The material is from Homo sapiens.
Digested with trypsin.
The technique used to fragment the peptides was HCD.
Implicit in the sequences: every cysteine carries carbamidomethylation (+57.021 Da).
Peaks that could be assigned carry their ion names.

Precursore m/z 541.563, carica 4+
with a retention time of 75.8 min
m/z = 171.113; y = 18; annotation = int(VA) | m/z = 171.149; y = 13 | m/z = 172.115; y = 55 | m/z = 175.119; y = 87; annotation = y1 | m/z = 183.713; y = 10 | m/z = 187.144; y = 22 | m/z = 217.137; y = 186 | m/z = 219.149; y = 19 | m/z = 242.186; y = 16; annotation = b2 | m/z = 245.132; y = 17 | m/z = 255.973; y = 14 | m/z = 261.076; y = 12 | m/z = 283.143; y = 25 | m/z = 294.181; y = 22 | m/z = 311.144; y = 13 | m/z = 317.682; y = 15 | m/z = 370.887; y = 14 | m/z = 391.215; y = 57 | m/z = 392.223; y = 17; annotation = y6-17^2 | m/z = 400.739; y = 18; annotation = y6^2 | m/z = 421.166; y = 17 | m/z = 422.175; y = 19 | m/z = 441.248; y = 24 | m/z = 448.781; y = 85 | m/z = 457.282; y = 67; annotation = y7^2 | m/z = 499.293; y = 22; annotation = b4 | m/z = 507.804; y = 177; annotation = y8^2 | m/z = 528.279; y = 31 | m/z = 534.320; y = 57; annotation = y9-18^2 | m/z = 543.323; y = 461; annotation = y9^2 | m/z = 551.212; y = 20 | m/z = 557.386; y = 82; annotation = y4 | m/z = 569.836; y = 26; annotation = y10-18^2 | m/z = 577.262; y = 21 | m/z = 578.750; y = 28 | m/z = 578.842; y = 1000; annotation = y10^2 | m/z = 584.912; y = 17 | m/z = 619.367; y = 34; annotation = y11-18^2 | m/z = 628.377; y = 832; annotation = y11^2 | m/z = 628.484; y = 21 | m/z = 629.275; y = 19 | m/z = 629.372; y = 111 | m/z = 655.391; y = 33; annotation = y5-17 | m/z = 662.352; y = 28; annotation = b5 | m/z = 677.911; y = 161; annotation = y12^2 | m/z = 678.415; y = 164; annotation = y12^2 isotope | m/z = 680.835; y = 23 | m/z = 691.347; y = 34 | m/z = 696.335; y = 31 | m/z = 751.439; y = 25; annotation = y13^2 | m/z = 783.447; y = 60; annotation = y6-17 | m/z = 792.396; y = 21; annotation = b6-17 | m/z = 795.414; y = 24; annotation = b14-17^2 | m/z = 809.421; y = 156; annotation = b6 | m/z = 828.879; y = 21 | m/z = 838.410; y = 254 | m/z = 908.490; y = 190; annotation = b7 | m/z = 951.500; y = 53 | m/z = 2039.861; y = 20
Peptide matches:
- LKQEYFVVAATLQDIIRR (very high)
Chemical formula: C99H163N27O27; Monoisotopic mass: 2162.2212 Da; Explained intensity: 74%; Bond coverage: 12 of 17; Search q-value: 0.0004; Stretches of unproven order: L1-K2, Q3-E4, Q13-D14, I15-R17